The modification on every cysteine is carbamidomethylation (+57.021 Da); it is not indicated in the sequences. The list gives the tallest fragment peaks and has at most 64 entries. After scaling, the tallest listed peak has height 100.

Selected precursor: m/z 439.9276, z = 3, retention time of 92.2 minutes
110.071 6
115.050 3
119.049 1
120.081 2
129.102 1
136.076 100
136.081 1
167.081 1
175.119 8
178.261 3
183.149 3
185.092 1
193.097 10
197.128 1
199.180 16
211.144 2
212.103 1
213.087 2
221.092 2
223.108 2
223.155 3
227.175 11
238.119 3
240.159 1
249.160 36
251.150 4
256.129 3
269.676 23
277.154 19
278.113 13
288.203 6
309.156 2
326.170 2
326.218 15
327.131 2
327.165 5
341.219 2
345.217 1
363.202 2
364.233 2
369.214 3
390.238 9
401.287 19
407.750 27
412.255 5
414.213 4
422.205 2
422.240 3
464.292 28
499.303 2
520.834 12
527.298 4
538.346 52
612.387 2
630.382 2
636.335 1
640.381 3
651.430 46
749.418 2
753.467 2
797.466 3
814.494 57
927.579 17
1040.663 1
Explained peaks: 175.119 = y1+, 288.203 = y2+, 401.287 = y3+, 538.346 = y4+, 269.676 = y4++, 651.430 = y5+, 326.218 = y5++, 814.494 = y6+, 407.750 = y6++, 927.579 = y7+, 464.292 = y7++, 1040.663 = y8+, 520.834 = y8++, 115.050 = b2+, 278.113 = b3+, 797.466 = y6-NH3+, 193.097 = internal GY-CO, 199.180 = internal LL-CO, 221.092 = internal GY, 223.155 = internal LH-CO, 227.175 = internal LL, 249.160 = internal YL-CO, 251.150 = internal LH, 277.154 = internal YL, 364.233 = internal LHI, 390.238 = internal YLL, 414.213 = internal YLH, 527.298 = internal LYLH, 110.071 = H immonium, 136.076 = Y immonium
Matches:
1) GGYLLYLHIIR (99%)
Modified residues: none | Calculated mass: 1316.7605 Da | Precursor mass error: +0.4 ppm | Taxon: Saccharomyces cerevisiae | Order not fixed by the main ion series: none

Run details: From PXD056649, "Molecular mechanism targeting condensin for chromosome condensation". Taxon: Saccharomyces cerevisiae. Sample conditions: material: recombinant full-length Sgo1 with condensin holo-complex; treatment: BS3 crosslinking; extract: gel band, GluC then trypsin digest. The protease here was trypsin. These spectra were measured on Orbitrap Fusion Lumos.